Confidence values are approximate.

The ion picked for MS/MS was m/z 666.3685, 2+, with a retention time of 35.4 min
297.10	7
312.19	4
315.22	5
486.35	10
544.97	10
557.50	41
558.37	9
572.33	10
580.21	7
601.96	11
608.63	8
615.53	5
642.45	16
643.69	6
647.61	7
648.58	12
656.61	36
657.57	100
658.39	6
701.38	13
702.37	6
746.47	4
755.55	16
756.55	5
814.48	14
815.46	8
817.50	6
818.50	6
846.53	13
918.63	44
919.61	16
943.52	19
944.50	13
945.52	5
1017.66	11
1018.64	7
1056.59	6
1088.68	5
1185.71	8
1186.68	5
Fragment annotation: y4 (486.35), y5 +R (642.45), y6 +L (755.55), y7 +Y (918.63), y8 +V (1017.66), y9 +A (1088.68), y9 2+ (544.97), y10 2+ +N (601.96), b3 +ENA (315.22), b7 (846.53), b8 +P (943.52), b9 +L (1056.59), b3-H2O (297.10), prec-H2O 2+ (657.57), y6 13C (756.55), y7 13C (919.61), b8 13C (944.50), y8 13C (1018.64)
Match: ENAVYLRPLEK (confidence 99%)
Modifications: none
Calculated monoisotopic mass: 1330.7245 Da
Error: -1.5 ppm
Explained intensity: 58%
Order not shown by the fragments: E10-K11

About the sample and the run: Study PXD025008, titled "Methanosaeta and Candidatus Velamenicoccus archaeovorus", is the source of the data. Protein digestion was performed with trypsin. Peptides were fragmented with CID and the spectra were recorded on LTQ Orbitrap Velos. Fragment masses are of low resolution, good to about 0.5 m/z.